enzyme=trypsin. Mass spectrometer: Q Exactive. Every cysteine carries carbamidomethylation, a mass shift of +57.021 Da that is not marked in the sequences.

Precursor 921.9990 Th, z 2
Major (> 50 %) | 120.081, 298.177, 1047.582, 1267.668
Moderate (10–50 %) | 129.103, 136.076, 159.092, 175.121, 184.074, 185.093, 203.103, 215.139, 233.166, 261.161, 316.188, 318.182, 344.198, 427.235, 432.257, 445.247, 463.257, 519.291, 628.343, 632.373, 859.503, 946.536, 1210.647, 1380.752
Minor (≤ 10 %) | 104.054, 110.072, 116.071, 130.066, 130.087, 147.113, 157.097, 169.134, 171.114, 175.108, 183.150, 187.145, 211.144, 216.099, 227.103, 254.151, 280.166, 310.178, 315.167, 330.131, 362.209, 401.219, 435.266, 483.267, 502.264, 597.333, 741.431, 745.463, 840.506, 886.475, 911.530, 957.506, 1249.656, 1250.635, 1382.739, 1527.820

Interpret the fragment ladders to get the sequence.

The precursor's neutral mass is 1841.983 Da, given m/z 921.9990 and charge 2+.

Take water plus a proton (19.018) as the start and read the y series from the C-terminus:
y1 175.121: +156.103 = R
y? 432.257: +257.136 = perhaps A + W, or E + K, or R + T (order unknown)
y? 519.291: +87.034 = S
y? 632.373: +113.082 = L/I
y? 745.463: +113.090 = L/I
y? 859.503: +114.040 = N
y? 946.536: +87.033 = S
y? 1047.582: +101.046 = T
y? 1210.647: +163.065 = Y
y? 1267.668: +57.021 = G
y? 1380.752: +113.084 = L/I
y? 1527.820: +147.068 = F
Remainder from the last y ion to MH+: 315.17 = a stretch that the mass alone does not identify

b fragments, read from the N-terminus, starting with one proton (1.007):
b2 203.103: +202.096 = perhaps A + M, or T + T (order unknown)
b3 316.188: +113.085 = L/I
b4 463.257: +147.069 = F

So far the sequence reads <gap 202.096>LFLGYTSNLLS<gap 257.136>R, with masses in place of the unread parts. Read L as L or I.

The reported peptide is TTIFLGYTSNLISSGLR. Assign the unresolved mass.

The gap of 202.096 is TT, calculated 202.095.
The gap of 257.136 is SGL, calculated 257.138.
Total: 1841.989 Da calculated, 1841.983 Da from the precursor.

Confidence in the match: 99%
Annotation:
  120.08 imm. F
  136.08 imm. Y
  171.11 internal LG
  175.11 a2
  175.12 y1
  185.09 b2-H2O
  187.15 internal TI-CO
  203.10 b2
  215.14 internal TI
  233.17 internal IF-CO
  261.16 internal IF
  298.18 b3-H2O
  315.17 internal SNL
  316.19 b3
  318.18 internal FLG
  344.20 internal TIF-H2O
  362.21 internal TIF
  432.26 y4
  445.25 b4-H2O
  463.26 b4
  502.26 y5-NH3
  519.29 y5
  632.37 y6
  745.46 y7
  859.50 y8
  946.54 y9
  1047.58 y10
  1210.65 y11
  1249.66 y12-H2O
  1250.64 y12-NH3
  1267.67 y12
  1380.75 y13
  1527.82 y14